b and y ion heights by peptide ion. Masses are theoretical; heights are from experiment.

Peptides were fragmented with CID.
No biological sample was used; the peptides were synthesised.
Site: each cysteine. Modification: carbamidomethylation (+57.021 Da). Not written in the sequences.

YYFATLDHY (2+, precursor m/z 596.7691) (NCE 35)
182.081, 9 y1
274.129, 1 y4 2+
319.140, 17 y2
324.653, 1 y5 2+
327.134, 373 b2
360.172, 1 y6 2+
434.167, 94 y3
474.202, 166 b3
506.232, 17 b8 2+
515.237, 10 y8 2+
545.239, 96 b4
547.251, 115 y4
646.287, 39 b5
648.299, 232 y5
719.336, 293 y6
759.371, 32 b6
866.404, 999 y7
874.398, 10 b7
1011.457, 30 b8
1029.468, 30 y8

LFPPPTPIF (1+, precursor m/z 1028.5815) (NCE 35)
358.213, 1 b3
376.223, 12 y3
455.265, 1 b4
552.318, 1 b5
574.324, 19 y5
653.366, 16 b6
671.376, 40 y6
750.419, 22 b7
768.429, 999 y7
863.503, 37 b8
915.497, 4 y8

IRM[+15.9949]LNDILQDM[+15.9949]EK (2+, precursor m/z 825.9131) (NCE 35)
270.192, 62 b2
276.155, 89 y2
380.195, 8 b6 2+
390.184, 7 y6 2+
417.228, 33 b3
423.191, 466 y3
493.279, 33 b8 2+
504.239, 82 y8 2+
530.312, 60 b4
538.218, 381 y4
557.308, 89 b9 2+
561.261, 103 y9 2+
644.355, 115 b5
666.276, 225 y5
688.339, 899 b11 2+
691.321, 116 y11 2+
752.860, 202 b12 2+
759.382, 999 b6
769.371, 150 y12 2+
779.360, 489 y6
872.466, 295 b7
892.444, 794 y7
985.550, 405 b8
1007.471, 78 y8
1113.609, 321 b9
1228.635, 568 b10
1234.598, 50 y10
1375.671, 158 b11
1381.634, 53 y11
1504.713, 117 b12

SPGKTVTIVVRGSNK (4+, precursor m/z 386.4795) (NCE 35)
131.081, 7 y2 2+
147.113, 59 y1
185.092, 87 b2
203.108, 2 y4 2+
220.798, 8 y6 3+
236.132, 9 b5 2+
242.114, 21 b3
253.821, 31 y7 3+
261.156, 8 y2
281.159, 15 y5 2+
285.666, 68 b6 2+
291.515, 71 y8 3+
325.198, 123 y9 3+
330.693, 109 y6 2+
336.190, 81 b7 2+
348.188, 32 y3
358.221, 78 y10 3+
370.208, 105 b4
380.227, 93 y7 2+
380.236, 93 b11 3+
391.903, 10 y11 3+
392.732, 18 b8 2+
399.243, 62 b12 3+
405.209, 143 y4
428.254, 44 b13 3+
434.602, 33 y12 3+
436.769, 427 y8 2+
442.266, 78 b9 2+
453.609, 976 y13 3+
466.268, 58 b14 3+
471.256, 80 b5
485.960, 999 y14 3+
487.293, 840 y9 2+
491.800, 69 b10 2+
536.827, 64 y10 2+
561.310, 56 y5
570.325, 86 b6
587.351, 139 y11 2+
598.362, 13 b12 2+
641.878, 12 b13 2+
651.399, 6 y12 2+
660.379, 11 y6
671.372, 40 b7
679.909, 9 y13 2+
728.436, 2 y14 2+
759.447, 10 y7
784.456, 9 b8
872.531, 1 y8
883.525, 1 b9

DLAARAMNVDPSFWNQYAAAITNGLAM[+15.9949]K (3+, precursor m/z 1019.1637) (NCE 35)
294.148, 9 y2
325.171, 12 y6 2+
365.185, 128 y3
365.189, 128 b7 2+
371.193, 9 b4
375.694, 20 y7 2+
422.211, 21 b8 2+
432.236, 18 y8 2+
467.755, 50 y9 2+
527.294, 58 b5
535.291, 165 y5
538.792, 33 y11 2+
598.331, 17 b6
620.324, 75 y12 2+
621.301, 11 b12 2+
649.334, 319 y6
684.353, 45 y13 2+
729.371, 113 b7
741.375, 193 y14 2+
750.381, 854 y7
787.875, 87 b14 2+
834.414, 164 y15 2+
843.414, 79 b8
863.466, 531 y8
907.948, 103 y16 2+
908.925, 238 b16 2+
934.503, 781 y9
942.483, 604 b9
990.457, 830 b17 2+
999.991, 865 y18 2+
1005.540, 617 y10
1025.976, 65 b18 2+
1057.504, 622 y19 2+
1057.510, 622 b10
1061.494, 180 b19 2+
1076.577, 373 y11
1097.013, 695 b20 2+
1153.555, 999 b21 2+
1154.562, 252 b11
1164.060, 197 y21 2+
1239.640, 277 y12
1241.594, 149 b12
1261.100, 156 b23 2+
1265.099, 82 y23 2+
1289.611, 173 b24 2+
1346.153, 433 b25 2+
1367.699, 129 y13
1378.668, 39 y25 2+
1388.663, 161 b13
1455.189, 98 b27 2+
1470.728, 8 y27 2+
1481.742, 89 y14
1574.742, 52 b14
1667.821, 22 y15
1688.785, 45 b15
1816.844, 17 b16

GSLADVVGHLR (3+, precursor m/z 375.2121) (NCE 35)
144.605, 2 y2 2+
145.061, 123 b2
175.119, 19 y1
213.135, 30 y3 2+
241.645, 57 y4 2+
258.145, 41 b3
288.203, 14 y2
291.180, 27 y5 2+
329.182, 48 b4
340.714, 87 y6 2+
398.227, 168 y7 2+
418.717, 2 b9 2+
425.262, 17 y3
433.746, 826 y8 2+
444.209, 7 b5
475.259, 2 b10 2+
482.283, 81 y4
490.288, 999 y9 2+
533.804, 2 y10 2+
543.277, 5 b6
581.352, 14 y5
642.346, 2 b7
680.420, 1 y6
795.447, 2 y7

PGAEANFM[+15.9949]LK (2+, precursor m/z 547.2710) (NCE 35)
155.081, 40 b2
226.119, 329 b3
260.197, 110 y2
334.675, 2 y5 2+
355.161, 450 b4
407.232, 170 y3
426.198, 198 b5
434.715, 11 y7 2+
470.234, 35 y8 2+
498.745, 20 y9 2+
540.241, 89 b6
554.301, 171 y4
668.344, 566 y5
687.310, 82 b7
739.381, 999 y6
834.345, 90 b8
868.423, 440 y7
939.460, 450 y8
947.429, 135 b9
996.482, 637 y9

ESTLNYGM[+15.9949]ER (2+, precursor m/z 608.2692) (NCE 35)
175.119, 15 y1
217.082, 12 b2
304.162, 84 y2
318.130, 43 b3
393.166, 15 y6 2+
431.214, 42 b4
449.708, 59 y7 2+
451.197, 83 y3
500.232, 210 y8 2+
508.218, 999 y4
543.748, 26 y9 2+
545.257, 66 b5
671.282, 751 y5
708.320, 60 b6
765.341, 6 b7
785.325, 773 y6
898.409, 86 y7
912.377, 9 b8
999.456, 52 y8
1041.419, 11 b9
1086.488, 1 y9